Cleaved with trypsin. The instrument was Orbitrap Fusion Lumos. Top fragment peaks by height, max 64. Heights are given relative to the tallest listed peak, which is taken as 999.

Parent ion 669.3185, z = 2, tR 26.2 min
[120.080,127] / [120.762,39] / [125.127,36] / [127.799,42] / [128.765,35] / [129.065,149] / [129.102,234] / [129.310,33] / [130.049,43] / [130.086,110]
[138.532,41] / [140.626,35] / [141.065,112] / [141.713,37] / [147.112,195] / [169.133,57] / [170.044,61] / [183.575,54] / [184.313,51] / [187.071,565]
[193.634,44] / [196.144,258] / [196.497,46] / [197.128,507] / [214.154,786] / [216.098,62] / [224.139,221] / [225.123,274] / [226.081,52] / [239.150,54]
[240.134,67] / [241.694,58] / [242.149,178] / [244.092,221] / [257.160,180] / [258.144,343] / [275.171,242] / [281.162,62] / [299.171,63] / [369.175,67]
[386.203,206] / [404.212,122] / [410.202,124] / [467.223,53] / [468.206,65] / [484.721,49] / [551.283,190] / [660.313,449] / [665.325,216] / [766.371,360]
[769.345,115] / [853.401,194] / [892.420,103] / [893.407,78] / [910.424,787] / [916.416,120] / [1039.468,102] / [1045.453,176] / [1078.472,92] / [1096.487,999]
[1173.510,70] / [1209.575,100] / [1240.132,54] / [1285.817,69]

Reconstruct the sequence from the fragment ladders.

Neutral precursor mass: 1336.622 Da, from m/z 669.3185 at charge 2+.

y ions: C-terminus first, starting mass water plus a proton (19.018):
y1 147.112: +128.094 = K
y2 275.171: +128.059 = Q
y3 404.212: +129.041 = E
y4 551.283: +147.071 = F
y5 665.325: +114.042 = N
y6 766.371: +101.046 = T
y7 853.401: +87.030 = S
y8 910.424: +57.023 = G
y9 1039.468: +129.044 = E
y10 1096.487: +57.019 = G
y11 1209.575: +113.088 = L/I
Last y -> MH+ (whole peptide): 128.05 = Q

b series from the N-terminal end, starting value H+ (1.007):
b2 242.149: +241.142 = tentatively L/I + Q, order unknown
b3 299.171: +57.022 = G

So the match is QLGEGSTNFEQK, and its mass works out to 1336.626 Da. The ladders do not distinguish L from I.

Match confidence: confident, 99%
Fragment annotation:
mz,ion
147.112,y1
275.171,y2
404.212,y3
551.283,y4
665.325,y5
766.371,y6
853.401,y7
910.424,y8
1039.468,y9
1096.487,y10
1209.575,y11
242.149,b2
299.171,b3
129.102,y1-18
130.086,y1-17
257.160,y2-18
258.144,y2-17
386.203,y3-18
892.420,y8-18
893.407,y8-17
1078.472,y10-18
224.139,b2-18
225.123,b2-17
281.162,b3-18
410.202,b4-18
467.223,b5-18
468.206,b5-17
769.345,b8-18
916.416,b9-18
1045.453,b10-18
1173.510,b11-18
214.154,a2
660.313,precursor-18^2+
187.071,int(GE)
216.098,int(TN)
226.081,int(GEG-18)
244.092,int(GEG)
120.080,imm. F